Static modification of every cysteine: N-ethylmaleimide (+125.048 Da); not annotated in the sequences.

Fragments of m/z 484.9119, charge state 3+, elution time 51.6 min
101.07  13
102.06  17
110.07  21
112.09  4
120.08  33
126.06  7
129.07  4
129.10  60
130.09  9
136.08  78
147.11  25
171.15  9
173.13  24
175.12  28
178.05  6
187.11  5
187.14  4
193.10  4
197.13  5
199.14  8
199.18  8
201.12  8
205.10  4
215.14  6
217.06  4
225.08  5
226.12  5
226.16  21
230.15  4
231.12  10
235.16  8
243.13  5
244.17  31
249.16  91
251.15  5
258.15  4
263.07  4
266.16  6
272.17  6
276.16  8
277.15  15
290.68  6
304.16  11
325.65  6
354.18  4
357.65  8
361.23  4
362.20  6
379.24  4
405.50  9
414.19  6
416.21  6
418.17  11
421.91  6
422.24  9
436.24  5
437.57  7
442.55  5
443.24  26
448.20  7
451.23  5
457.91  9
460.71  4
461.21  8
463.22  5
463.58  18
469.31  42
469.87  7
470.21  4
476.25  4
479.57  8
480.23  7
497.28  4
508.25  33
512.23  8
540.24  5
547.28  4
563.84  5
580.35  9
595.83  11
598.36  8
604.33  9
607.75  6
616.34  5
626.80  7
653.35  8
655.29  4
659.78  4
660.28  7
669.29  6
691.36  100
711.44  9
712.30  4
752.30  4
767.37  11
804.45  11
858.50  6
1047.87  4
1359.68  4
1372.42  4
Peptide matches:
#1 M[Oxidation]DGM[Oxidation]KFLEPKPK (very strong)
Modifications: oxidation on M1 and oxidation on M4
Formula: C64H105N15O19S2
Monoisotopic mass: 1451.7153 Da
Share of listed intensity explained: 28%
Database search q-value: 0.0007
Neutral mass: 1451.714 Da
Residues whose order the peaks leave open: G3-K5, P9-K10
Identified fragments: y1-H2O at 129.10 | y4 at 469.31 | imm F at 120.08 | y2 at 244.17 | y1 at 147.11 | y2-H2O at 226.16 | parent-CH4SO^3 at 463.58 | imm E at 102.06 | y10^2 at 595.83 | y6 at 711.44 | y5-H2O at 580.35 | y1-NH3 at 130.09 | y4^2 at 235.16 | y5 at 598.36 | y11^2 at 653.35 | y7 at 858.50 | y5-H2O^2 at 290.68 | y10-CH4SO^2 at 563.84 | b2 at 263.07

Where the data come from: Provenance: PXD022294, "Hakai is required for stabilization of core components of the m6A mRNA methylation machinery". The sample comes from Drosophila melanogaster. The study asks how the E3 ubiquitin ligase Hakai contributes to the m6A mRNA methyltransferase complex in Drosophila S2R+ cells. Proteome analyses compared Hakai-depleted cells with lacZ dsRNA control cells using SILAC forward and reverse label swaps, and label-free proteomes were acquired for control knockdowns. Sample details: strain: S2R+; material: cells; genotype: control knockdown (lacZ dsRNA). Proteolysis was carried out with trypsin. Spectra from Q Exactive Plus, fragmentation method HCD.